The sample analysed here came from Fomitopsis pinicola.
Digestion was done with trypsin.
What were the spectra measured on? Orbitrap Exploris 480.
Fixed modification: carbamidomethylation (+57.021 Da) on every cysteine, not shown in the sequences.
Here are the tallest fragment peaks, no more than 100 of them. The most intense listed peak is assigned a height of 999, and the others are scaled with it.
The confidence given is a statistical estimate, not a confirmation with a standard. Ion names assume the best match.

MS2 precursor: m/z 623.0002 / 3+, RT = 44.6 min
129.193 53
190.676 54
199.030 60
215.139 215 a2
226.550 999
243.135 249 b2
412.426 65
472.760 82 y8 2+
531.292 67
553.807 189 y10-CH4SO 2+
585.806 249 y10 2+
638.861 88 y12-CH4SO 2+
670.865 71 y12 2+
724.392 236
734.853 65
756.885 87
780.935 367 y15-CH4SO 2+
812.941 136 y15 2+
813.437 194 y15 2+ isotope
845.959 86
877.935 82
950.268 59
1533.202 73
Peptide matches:
- IELGNGIPEM(+15.99)RPIGQAR (fairly confident)
Modifications: oxidation on M10
Mass error: +0.3 ppm
Intensity explained: 48%
Bond coverage: 4 of 16
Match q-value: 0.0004
From protein: SAM-dependent methyltransferase Erg6/SMT-type domain-containing protein (FOMPIDRAFT_1023699, S8FQH6)
Protein positions: 220-236
Precursor neutral mass: 1865.979 Da
Residues whose order the peaks leave open: I1-E2, L3-N5, G6-I7, P8-E9, M10-R17